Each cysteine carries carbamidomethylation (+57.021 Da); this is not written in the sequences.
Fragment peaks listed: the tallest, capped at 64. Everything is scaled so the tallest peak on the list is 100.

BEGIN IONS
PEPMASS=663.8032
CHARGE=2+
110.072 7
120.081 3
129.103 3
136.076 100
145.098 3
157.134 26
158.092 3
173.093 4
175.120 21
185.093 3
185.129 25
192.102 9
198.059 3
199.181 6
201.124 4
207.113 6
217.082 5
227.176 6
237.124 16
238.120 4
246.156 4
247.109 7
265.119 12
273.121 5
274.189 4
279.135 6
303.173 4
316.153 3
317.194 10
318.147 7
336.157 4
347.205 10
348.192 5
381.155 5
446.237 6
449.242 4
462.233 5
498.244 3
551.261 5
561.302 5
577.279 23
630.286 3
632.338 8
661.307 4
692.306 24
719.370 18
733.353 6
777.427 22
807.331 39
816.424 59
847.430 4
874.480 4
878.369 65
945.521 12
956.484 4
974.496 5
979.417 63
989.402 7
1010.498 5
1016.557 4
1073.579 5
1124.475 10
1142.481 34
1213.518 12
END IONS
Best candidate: LAYTADDMEAAR
Conf.: secure, 99%
Calculated mass: 1325.5922 Da
Intensity explained: 65%
Backbone bonds with an ion: 11 of 11
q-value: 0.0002
What each peak is:
ion	m/z
imm. Y	136.076
y8	878.369
y9	979.417
y7	807.331
y10	1142.481
a2	157.134
b2	185.129
y6	692.306
y5	577.279
y1	175.120
int(YT-CO)	237.124
int(YT)	265.119
y11	1213.518
y10-H2O	1124.475
y3	317.194
int(AYT-H2O)	318.147
int(YT-H2O)	247.109
y4	446.237
b3	348.192
y2	246.156
int(AYT)	336.157
int(TA)	173.093
b4	449.242
int(TA-CO)	145.098
y1-NH3	158.092

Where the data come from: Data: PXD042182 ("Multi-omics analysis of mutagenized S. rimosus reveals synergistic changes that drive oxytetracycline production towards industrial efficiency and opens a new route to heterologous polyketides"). Material from Streptomyces rimosus subsp. rimosus was analysed. Sample conditions: material: cells. The digestion used trypsin. Acquisition was done on Q Exactive HF. Charge deconvolution was applied to those fragments whose charge was readable.